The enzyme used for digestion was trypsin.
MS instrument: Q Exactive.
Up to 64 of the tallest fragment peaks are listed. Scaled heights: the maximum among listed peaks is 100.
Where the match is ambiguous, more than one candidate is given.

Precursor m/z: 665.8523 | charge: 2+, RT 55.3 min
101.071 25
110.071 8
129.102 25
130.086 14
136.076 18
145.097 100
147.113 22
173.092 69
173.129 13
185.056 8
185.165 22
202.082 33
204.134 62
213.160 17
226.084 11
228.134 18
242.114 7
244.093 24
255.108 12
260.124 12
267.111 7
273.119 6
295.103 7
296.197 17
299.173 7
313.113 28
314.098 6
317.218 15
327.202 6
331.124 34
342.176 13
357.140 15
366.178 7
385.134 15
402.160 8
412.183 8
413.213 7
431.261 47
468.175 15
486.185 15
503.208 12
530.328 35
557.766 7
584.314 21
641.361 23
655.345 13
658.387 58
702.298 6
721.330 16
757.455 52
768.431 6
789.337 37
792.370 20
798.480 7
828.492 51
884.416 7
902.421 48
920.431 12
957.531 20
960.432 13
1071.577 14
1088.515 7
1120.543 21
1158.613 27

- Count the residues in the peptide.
  The peptide has 13 residues.

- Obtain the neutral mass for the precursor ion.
  Take the m/z, subtract 1.00728, multiply what remains by 2, and you get 1329.690 Da.

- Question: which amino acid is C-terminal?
  Lysine, symbol K.

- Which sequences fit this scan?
  TASNEAVQVNIGK
ID confidence: confident, 99%

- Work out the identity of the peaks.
  * 147.113 = y1
* 204.134 = y2
* 317.218 = y3
* 431.261 = y4
* 530.328 = y5
* 658.387 = y6
* 757.455 = y7
* 828.492 = y8
* 957.531 = y9
* 1071.577 = y10
* 1158.613 = y11
* 173.092 = b2
* 260.124 = b3
* 503.208 = b5
* 129.102 = y1-H2O
* 130.086 = y1-NH3
* 641.361 = y6-NH3
* 242.114 = b3-H2O
* 357.140 = b4-NH3
* 486.185 = b5-NH3
* 145.097 = a2
* 202.082 = SN internal
* 226.084 = NE-H2O internal
* 228.134 = VQ internal
* 244.093 = NE internal
* 255.108 = ASN-H2O internal
* 273.119 = ASN internal
* 299.173 = AVQ internal
* 313.113 = SNE-H2O internal
* 327.202 = VQV internal
* 331.124 = SNE internal
* 342.176 = QVN internal
* 402.160 = ASNE internal
* 101.071 = immonium Q

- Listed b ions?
  b2, b3 and b5.

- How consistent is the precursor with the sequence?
  The m/z calculates to 665.8517, so the error is +0.9 ppm.

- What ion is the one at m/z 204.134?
  The peak at m/z 204.134 is assigned to y2, which represents the last 2 residues (GK), charge 1+.

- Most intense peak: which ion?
  The peak at m/z 145.097 is assigned to a2, which represents the first 2 residues (TA), charge 1+, minus CO.